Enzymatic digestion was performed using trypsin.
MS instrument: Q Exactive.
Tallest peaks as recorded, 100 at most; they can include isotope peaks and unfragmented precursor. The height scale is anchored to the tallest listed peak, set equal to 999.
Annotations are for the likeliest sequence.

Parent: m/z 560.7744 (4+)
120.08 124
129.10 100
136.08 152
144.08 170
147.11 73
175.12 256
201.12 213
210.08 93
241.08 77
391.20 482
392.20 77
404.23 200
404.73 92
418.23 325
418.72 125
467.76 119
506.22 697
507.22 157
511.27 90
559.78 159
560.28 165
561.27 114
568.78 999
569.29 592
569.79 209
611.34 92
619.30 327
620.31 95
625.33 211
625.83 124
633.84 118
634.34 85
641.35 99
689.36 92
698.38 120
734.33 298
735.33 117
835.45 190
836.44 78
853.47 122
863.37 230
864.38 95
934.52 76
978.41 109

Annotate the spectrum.
175.12 (y(1)); 391.20 (y(3)); 506.22 (y(4)); 619.30 (y(5)); 734.33 (y(6)); 863.37 (y(7)); 641.35 (b(5)); 698.38 (b(6)); 835.45 (b(7)); 418.23 (b(7)^2); 934.52 (b(8)); 467.76 (b(8)^2); 511.27 (b(9)^2); 568.78 (b(10)^2); 625.33 (b(11)^2); 689.36 (b(12)^2); 392.20 (y(3) isotope); 569.29 (b(10)^2 isotope); 569.79 (b(10)^2 2nd isotope); 620.31 (y(5) isotope); 625.83 (b(11)^2 isotope); 735.33 (y(6) isotope); 864.38 (y(7) isotope)

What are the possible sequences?
IRELEGHVSDLQEDLDSER
How sure: 99%